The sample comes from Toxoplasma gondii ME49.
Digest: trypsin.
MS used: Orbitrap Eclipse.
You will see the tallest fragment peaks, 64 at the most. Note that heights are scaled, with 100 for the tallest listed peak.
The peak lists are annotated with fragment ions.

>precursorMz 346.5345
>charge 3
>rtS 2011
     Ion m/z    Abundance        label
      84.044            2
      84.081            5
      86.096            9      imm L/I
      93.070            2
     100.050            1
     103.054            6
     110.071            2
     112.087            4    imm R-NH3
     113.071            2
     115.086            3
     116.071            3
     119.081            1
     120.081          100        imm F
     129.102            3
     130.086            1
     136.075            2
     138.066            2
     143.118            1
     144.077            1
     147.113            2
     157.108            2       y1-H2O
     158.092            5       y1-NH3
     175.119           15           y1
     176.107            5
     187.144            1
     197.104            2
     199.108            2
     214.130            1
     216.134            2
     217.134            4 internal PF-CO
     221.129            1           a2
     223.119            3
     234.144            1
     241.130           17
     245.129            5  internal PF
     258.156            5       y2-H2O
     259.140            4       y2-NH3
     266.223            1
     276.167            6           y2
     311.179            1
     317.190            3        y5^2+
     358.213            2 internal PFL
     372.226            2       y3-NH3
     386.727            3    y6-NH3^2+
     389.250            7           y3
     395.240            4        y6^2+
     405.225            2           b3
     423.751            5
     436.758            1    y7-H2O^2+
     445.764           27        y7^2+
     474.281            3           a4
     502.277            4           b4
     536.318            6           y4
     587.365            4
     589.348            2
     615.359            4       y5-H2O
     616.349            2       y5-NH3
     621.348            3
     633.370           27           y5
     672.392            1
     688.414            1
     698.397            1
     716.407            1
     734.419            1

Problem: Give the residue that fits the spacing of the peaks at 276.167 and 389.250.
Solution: Gap: 113.083 | Match: leucine or isoleucine (L/I) | Residue mass: 113.084

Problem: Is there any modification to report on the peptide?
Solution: No, none.

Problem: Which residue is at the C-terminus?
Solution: That is arginine (R).

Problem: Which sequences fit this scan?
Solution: FTRPFLTR
Match confidence: high, 99%

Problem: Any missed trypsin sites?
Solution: Count: 0.

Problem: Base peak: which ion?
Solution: The ion observed at m/z 120.081 is imm F. It represents the immonium ion of phenylalanine.